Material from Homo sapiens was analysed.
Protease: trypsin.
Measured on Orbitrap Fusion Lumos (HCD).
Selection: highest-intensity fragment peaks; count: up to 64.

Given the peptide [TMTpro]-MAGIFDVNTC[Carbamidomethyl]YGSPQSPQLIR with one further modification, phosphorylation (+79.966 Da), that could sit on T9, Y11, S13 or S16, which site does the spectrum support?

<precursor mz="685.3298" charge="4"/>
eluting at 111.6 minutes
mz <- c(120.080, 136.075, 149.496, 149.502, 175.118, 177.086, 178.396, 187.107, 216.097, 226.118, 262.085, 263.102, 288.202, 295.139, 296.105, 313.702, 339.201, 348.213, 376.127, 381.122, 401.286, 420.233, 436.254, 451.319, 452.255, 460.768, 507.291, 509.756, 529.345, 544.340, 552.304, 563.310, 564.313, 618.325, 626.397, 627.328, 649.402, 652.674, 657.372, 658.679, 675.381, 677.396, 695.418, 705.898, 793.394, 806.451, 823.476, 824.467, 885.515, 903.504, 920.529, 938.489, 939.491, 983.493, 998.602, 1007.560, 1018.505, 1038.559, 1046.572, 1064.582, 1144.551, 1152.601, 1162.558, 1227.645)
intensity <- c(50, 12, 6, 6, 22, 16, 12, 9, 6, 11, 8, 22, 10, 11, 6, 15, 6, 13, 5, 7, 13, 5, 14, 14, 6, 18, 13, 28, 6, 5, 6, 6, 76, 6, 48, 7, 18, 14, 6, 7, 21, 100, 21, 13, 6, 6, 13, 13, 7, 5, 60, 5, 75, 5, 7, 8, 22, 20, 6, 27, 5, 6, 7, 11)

The assignment to S16 agrees with y8^2 at 509.756, y6 at 793.394 and y8 at 1018.505, while the assignment to S13 does not. Ion evidence (y8^2 at 509.756, y8 at 1018.505 and y10 at 1162.558) fits S16, not Y11. y8^2 at 509.756, y8 at 1018.505 and y10 at 1162.558: consistent with S16, not with T9. It sits on S16: [TMTpro]-MAGIFDVNTC[Carbamidomethyl]YGSPQS[Phospho]PQLIR.

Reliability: 99%
Peak labels:
- 120.08: immonium F
- 136.08: immonium Y
- 175.12: y1
- 216.10: internal NT
- 226.12: internal PQ
- 262.09: internal TC[Carbamidomethyl]
- 263.10: internal FD
- 288.20: y2
- 313.70: y5^2
- 339.20: internal PQL
- 348.21: y6-H3PO4^2
- 376.13: internal NTC[Carbamidomethyl]
- 381.12: internal C[Carbamidomethyl]YG
- 401.29: y3
- 436.25: b1
- 460.77: y8-H3PO4^2
- 507.29: b2
- 509.76: y8^2
- 529.35: y4
- 564.31: b3
- 626.40: y5
- 649.40: a4
- 677.40: b4
- 695.42: y6-H3PO4
- 793.39: y6
- 806.45: b5-H2O
- 823.48: y7-H3PO4
- 824.47: b5
- 920.53: y8-H3PO4
- 939.49: b6
- 1007.56: y9-H3PO4
- 1018.51: y8
- 1038.56: b7
- 1064.58: y10-H3PO4
- 1144.55: y10-H2O
- 1152.60: b8
- 1162.56: y10
- 1227.65: y11-H3PO4